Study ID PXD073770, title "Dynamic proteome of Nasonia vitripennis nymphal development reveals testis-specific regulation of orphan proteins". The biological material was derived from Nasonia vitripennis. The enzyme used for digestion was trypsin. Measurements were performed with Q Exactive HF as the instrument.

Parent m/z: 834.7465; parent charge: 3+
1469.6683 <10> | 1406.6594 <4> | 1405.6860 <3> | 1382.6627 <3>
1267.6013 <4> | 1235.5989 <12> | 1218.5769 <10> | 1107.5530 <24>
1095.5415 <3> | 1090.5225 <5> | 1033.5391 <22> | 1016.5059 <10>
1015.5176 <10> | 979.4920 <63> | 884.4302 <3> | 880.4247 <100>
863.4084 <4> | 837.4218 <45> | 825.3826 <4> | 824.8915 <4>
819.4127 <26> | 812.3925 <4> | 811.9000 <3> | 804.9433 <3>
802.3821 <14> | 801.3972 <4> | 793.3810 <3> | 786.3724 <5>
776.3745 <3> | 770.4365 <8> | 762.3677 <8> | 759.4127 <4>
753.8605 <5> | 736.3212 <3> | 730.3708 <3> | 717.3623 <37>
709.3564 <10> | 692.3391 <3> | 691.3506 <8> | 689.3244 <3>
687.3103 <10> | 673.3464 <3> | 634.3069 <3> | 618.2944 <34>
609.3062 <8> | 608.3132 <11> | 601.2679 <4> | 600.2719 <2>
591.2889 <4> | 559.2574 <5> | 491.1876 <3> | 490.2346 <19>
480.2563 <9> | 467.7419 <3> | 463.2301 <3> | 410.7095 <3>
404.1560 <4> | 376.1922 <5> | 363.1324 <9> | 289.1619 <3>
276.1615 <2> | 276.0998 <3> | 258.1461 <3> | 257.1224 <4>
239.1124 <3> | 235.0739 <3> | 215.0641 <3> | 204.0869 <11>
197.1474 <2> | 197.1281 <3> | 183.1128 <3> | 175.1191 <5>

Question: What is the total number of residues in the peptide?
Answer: 21 residues.

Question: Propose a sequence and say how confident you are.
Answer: QTHLQTQPVSM[Oxidation]QQVYVQNSNR
P(correct): 0.99
Lower-ranked matches: none

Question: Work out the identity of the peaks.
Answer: 880.42 (y7), 979.49 (y8), 837.42 (b7), 717.36 (y6), 618.29 (y5), 819.41 (b7-H2O), 1107.55 (y9), 1033.54 (b9), 490.23 (y4), 1235.60 (y10), 608.31 (b5), 1469.67 (y12), 687.31 (int(PVSM[Oxidation]QQ)), 1016.51 (b9-NH3), 1218.58 (y10-NH3), 709.36 (b6), 1015.52 (b9-H2O), 363.13 (int(SM[Oxidation]Q)), 480.26 (b4), 691.35 (b6-H2O), 609.31 (y10-H2O^2), 762.37 (b13^2), 175.12 (y1), 1090.52 (y9-NH3), 753.86 (b13-NH3^2), 376.19 (y3), 559.26 (int(PVSM[Oxidation]Q)), 863.41 (y7-NH3), 591.29 (b5-NH3), 257.12 (int(QQ)), 601.27 (y5-NH3), 404.16 (int(M[Oxidation]QQ)), 1267.60 (b11), 824.89 (y14-NH3^2), 1405.69 (y12-CH4SO), 491.19 (int(SM[Oxidation]QQ)), 634.31 (b11^2), 197.13 (int(PV)), 467.74 (b8^2), 235.07 (int(SM[Oxidation])), 811.90 (b14^2), 884.43 (b15-H2O^2), 276.10 (int(M[Oxidation]Q)), 1382.66 (y11), 689.32 (b12-H2O^2), 692.34 (b6-NH3), 239.11 (int(TH)), 289.16 (y2), 463.23 (b4-NH3)

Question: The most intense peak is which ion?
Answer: Peak at m/z 880.4247, assigned y7: the last 7 residues (YVQNSNR), charge 1+.

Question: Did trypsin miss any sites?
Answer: No missed cleavages.

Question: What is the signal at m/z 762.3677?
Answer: The peak at m/z 762.3677 is the ion b13^2, which here means the first 13 residues (QTHLQTQPVSMQQ), charge 2+.

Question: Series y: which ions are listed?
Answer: y1, y2, y3, y4, y5, y6, y7, y8, y9, y10, y11 and y12.